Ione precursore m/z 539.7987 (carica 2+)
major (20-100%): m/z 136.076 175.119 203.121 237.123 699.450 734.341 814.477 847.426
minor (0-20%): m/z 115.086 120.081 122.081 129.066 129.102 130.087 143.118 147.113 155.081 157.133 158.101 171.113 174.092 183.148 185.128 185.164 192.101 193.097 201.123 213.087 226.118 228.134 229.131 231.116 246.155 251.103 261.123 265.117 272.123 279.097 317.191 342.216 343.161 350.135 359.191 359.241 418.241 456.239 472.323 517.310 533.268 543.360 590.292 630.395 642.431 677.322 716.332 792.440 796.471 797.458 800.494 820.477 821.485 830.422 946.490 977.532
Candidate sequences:
1. YDAVLVSVGR (99%)
PTMs: none | Elemental formula: C48H79N13O15 | Precursor mass error: +0.9 ppm | Intensity explained: 16% | Bonds covered: 6 of 9 | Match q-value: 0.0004 | Organism: Cupriavidus metallidurans | Measured neutral mass: 1077.583 Da | Residues whose order the peaks leave open: Y1-D2, S7-G9
Assigned peaks: 175.119 y1 | 418.241 y4 | 517.310 y5 | 630.395 y6 | 800.494 y8 | 279.097 b2 | 350.135 b3 | 251.103 a2 | 136.076 Y immonium

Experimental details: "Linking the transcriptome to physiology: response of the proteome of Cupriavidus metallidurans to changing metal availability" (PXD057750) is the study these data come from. In terms of species, the sample is from Cupriavidus metallidurans CH34. Experimental condition: medium: Tris-buffered mineral salt medium with sodium gluconate. Digestion of the proteins employed trypsin. The measurements used Orbitrap Exploris 480 as the mass spectrometer and HCD for fragmentation.